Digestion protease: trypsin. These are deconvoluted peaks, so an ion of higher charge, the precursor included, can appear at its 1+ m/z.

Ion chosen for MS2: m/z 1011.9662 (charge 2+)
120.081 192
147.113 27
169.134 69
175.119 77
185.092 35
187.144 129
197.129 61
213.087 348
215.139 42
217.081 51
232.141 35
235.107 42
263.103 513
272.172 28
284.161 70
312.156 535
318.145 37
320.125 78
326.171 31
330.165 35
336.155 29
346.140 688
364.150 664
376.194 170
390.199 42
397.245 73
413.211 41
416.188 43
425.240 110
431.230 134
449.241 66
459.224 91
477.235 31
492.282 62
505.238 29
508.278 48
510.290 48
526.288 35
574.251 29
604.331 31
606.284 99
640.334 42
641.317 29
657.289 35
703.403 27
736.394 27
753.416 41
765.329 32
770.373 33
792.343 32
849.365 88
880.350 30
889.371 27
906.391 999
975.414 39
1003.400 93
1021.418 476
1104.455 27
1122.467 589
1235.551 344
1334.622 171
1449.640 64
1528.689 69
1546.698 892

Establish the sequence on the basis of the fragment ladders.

The precursor m/z of 1011.9662 at charge 2+ translates to a neutral mass of 2021.918 Da.

y series, reading in from the C-terminus, initial value water plus a proton (19.018):
y1 175.119: +156.101 = R
y 376.194: +201.075 = a gap, perhaps N + S
y 505.238: +129.044 = E
y 606.284: +101.046 = T
y 792.343: +186.059 = a gap, perhaps A + D, or E + G
y 849.365: +57.022 = G
y 906.391: +57.026 = G
y 1021.418: +115.027 = a mass that would fit D
y 1122.467: +101.049 = T
y 1235.551: +113.084 = L/I
y 1334.622: +99.071 = V
y 1449.640: +115.018 = D
y 1546.698: +97.058 = P
From the last y ion to the intact peptide (MH+): 476.23 = residues left unassigned

The b series goes from the N-terminus, and its starting value is a proton (1.007):
b2 263.103: +262.096 = a gap, perhaps D + F, or M + M
b3 364.150: +101.047 = T
b4 477.235: +113.085 = L/I

Sequence with mass gaps: <262.096>TLPDVLT<115.027>GG<186.059>TE<201.075>R. L stands for leucine or isoleucine, which have the same mass.

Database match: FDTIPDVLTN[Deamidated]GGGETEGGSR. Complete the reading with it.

262.096 Da is FD, whose residues add up to 262.095.
115.027 Da is N[Deamidated], whose residues add up to 115.027.
186.059 Da is GE, whose residues add up to 186.064.
201.075 Da is GGS, whose residues add up to 201.075.
Peptide mass: 2021.918 Da (calculated).

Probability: 0.99
Interpreted peaks:
y1	175.119
y4	376.194
y5	505.238
y6	606.284
y8	792.343
y9	849.365
y10	906.391
y11	1021.418
y12	1122.467
y13	1235.551
y14	1334.622
y15	1449.640
y16	1546.698
b2	263.103
b3	364.150
b4	477.235
y10-NH3	889.371
y11-H2O	1003.400
y12-H2O	1104.455
y16-H2O	1528.689
b3-H2O	346.140
b4-H2O	459.224
b7-H2O	770.373
a2	235.107
a3	336.155
a4	449.241
internal PD-CO	185.092
internal TI-CO	187.144
internal TI-H2O	197.129
internal PD	213.087
internal TI	215.139
internal DT	217.081
internal PDV	312.156
internal IPD	326.171
internal DTI	330.165
internal IPDV	425.240
internal PDVLT	526.288
internal PDVLTN[Deamidated]	641.317
immonium F	120.081